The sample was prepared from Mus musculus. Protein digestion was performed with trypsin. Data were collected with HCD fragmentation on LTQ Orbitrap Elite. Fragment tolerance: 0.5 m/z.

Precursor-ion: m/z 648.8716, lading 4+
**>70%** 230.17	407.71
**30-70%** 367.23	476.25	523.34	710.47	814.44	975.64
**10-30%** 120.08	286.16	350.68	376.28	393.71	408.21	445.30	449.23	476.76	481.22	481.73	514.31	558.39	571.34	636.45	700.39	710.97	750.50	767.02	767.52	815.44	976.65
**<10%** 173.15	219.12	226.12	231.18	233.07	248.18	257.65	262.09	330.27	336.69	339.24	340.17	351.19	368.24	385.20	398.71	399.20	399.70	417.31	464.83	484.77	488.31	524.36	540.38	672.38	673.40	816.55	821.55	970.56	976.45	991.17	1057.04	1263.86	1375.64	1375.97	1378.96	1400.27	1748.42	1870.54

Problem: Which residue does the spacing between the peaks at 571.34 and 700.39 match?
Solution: A difference of 129.05 is observed; it matches glutamate (E), residue mass 129.04.

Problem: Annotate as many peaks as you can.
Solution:
- y1, 376.28
- y2, 523.34
- y2^2, 262.09
- y3, 636.45
- y4, 750.50
- y6, 975.64
- y6^2, 488.31
- y8^2, 710.47
- y9^2, 767.02
- b1, 367.23
- b2, 514.31
- b2^2, 257.65
- b3, 571.34
- b3^2, 286.16
- b4, 700.39
- b4^2, 350.68
- b5, 814.44
- b5^2, 407.71
- b6^2, 481.22
- a1, 339.24
- a4, 672.38
- imm(F), 120.08
- b1 isotope, 368.24
- y2 isotope, 524.36
- b5 isotope, 815.44
- y6 isotope, 976.45

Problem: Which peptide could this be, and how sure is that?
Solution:
1) (tmt)-HFGENM(ox)VISK(tmt)PQNLFK(tmt): confident, 99%

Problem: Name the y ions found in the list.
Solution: y1, y2, y3, y4, y6, y8 and y9.

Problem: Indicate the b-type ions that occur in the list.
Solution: b1, b2, b3, b4, b5 and b6.

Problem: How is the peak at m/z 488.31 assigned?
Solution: That's y6^2 at m/z 488.31, in other words the last 6 residues (PQNLFK), charge 2+.

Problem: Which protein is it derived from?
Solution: Myb-binding protein 1A (Mybbp1a, Q7TPV4), residues 330 to 345.